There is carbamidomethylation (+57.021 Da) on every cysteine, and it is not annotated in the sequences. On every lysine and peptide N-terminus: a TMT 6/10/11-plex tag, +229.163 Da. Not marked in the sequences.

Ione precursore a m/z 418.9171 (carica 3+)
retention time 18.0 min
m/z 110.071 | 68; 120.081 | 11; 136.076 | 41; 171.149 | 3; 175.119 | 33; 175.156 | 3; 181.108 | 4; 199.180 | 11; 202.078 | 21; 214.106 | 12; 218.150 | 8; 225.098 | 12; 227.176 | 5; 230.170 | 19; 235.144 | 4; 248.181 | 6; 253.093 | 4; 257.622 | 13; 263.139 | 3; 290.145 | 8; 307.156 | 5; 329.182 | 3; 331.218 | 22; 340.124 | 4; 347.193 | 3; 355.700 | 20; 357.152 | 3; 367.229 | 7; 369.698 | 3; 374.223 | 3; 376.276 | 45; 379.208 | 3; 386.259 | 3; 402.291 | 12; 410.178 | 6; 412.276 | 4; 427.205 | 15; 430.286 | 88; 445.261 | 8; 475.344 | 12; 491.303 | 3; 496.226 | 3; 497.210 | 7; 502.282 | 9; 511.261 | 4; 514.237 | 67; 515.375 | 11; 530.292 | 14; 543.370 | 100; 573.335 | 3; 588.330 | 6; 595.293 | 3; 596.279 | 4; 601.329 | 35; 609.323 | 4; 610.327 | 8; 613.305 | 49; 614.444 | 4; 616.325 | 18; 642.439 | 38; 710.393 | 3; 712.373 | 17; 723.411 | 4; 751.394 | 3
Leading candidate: TVIVVSHDR
ID confidence: tentative, 60%
Other contenders: TVVIVSHDR, doubtful, 15%; another sequence or form, doubtful, 25%
The order of two neighbouring residues is in doubt.
Measured neutral mass: 1253.729 Da
Annotation (top candidate): {"110.071": "immonium H", "175.119": "y1", "214.106": "y3^2+", "225.098": "internal-SH", "230.170": "cleaved tag", "253.093": "internal-HD", "257.622": "y4^2+", "290.145": "y2", "307.156": "y5^2+", "331.218": "b1", "340.124": "internal-SHD", "402.291": "a2", "410.178": "y3-NH3", "412.276": "b2-H2O", "427.205": "y3", "430.286": "b2", "496.226": "y4-H2O", "497.210": "y4-NH3", "514.237": "y4", "515.375": "a3", "543.370": "b3", "595.293": "y5-H2O", "596.279": "y5-NH3", "613.305": "y5", "614.444": "a4", "642.439": "b4", "712.373": "y6"}

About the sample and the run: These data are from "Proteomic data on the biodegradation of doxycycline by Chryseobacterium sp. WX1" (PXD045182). The sample was sourced from Chryseobacterium sp. P567. The sample was digested using trypsin. Instrument = Orbitrap Exploris 480; fragmentation = HCD.